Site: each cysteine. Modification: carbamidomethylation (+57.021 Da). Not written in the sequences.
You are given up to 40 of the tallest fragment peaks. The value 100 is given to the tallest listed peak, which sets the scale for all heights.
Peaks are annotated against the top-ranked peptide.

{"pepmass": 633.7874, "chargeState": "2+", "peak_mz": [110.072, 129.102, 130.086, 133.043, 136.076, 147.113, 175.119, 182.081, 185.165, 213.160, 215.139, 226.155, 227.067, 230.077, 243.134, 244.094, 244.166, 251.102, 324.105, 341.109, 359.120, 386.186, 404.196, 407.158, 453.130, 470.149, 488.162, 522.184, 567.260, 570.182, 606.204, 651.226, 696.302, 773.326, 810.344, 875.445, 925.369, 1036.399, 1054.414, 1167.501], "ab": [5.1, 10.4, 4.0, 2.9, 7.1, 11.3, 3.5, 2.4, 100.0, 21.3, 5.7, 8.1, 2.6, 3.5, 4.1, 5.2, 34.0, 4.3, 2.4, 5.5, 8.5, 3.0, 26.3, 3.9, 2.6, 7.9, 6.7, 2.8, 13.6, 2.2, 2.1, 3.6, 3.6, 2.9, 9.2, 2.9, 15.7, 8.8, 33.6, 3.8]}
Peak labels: y1 +K (147.113), y2 +P (244.166), y3 +C (404.196), y4 +Y (567.260), y5 +E (696.302), y6 +N (810.344), y7 +D (925.369), y8 +E (1054.414), y9 +I (1167.501), b2 +VI (213.160), y1-H2O (129.102), y1-NH3 (130.086), y2-H2O (226.155), y3-H2O (386.186), y8-H2O (1036.399), a2 (185.165), int. IE-CO (215.139), int. DN (230.077), int. IE (243.134), int. NE (244.094), int. EDN-H2O (341.109), int. EDN (359.120), int. NEY (407.158), int. EDNE (488.162), int. DNEY (522.184), imm(C(cam)) (133.043), imm(Y) (136.076)
Proposed peptide: VIEDNEYCPK
P(correct): 0.99
Could also be: none close
PTMs: only the fixed ones
Calculated monoisotopic mass: 1265.5598 Da
Error: +0.4 ppm
Matched intensity: 89%
Bonds covered: 9 of 9
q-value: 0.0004
Measured neutral mass: 1265.560 Da
Order not shown by the fragments: none

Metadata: Species listed for the study: Spodoptera frugiperda and Trichoplusia ni. Experimental condition: strain: Sf21; material: cells; extract: tryptic peptides, high pH reversed-phase prefractionated; method: MaxQuant Andromeda peak list, HCD FTMS. Digest: trypsin. Multiply charged fragments may be listed at their singly charged m/z, since the data were charge-deconvoluted.